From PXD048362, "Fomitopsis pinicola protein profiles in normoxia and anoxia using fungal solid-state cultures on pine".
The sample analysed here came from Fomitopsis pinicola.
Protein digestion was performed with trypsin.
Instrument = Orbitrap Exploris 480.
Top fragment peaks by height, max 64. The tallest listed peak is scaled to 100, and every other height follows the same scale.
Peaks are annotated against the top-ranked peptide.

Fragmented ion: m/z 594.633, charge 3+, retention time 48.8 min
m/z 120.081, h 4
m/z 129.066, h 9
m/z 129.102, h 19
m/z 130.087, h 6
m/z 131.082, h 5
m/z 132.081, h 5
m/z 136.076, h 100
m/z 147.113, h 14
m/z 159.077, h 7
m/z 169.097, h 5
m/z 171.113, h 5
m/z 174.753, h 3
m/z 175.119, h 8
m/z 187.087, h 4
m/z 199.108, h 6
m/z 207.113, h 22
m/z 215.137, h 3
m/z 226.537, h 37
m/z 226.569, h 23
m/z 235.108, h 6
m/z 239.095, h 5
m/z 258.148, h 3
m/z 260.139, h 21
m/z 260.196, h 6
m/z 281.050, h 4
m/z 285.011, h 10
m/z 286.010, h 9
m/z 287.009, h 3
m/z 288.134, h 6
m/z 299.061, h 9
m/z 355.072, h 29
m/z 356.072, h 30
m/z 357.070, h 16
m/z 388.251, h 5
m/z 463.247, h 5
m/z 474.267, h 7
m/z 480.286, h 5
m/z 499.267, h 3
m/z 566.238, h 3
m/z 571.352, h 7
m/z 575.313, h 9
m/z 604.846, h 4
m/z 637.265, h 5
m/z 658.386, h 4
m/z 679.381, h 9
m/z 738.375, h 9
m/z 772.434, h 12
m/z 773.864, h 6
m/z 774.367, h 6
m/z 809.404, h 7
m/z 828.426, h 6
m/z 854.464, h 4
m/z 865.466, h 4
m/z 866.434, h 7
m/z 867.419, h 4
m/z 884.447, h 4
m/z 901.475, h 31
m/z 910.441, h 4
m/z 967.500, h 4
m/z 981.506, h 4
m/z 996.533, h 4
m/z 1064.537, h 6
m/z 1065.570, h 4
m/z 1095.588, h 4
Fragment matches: immonium Y 136.076 | y1-H2O+ 129.102 | y1+ 147.113 | y5+ 679.381 | b2+ 159.077 | y1-NH3+ 130.087 | a2+ 131.082 | y3+ 388.251 | y7+ 865.466 | b3+ 258.148
Peptide: SAVNNMAQTSVYQLQK (prob. 90%)
Modified residues: none | Formula: C75H124N22O26S | Calculated monoisotopic mass: 1780.8778 Da | Share of listed intensity explained: 27% | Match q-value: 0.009 | Measured neutral mass: 1780.877 Da | Order taken from the database: S1-A2, N4-T9, S10-V11, Y12-Q13, L14-Q15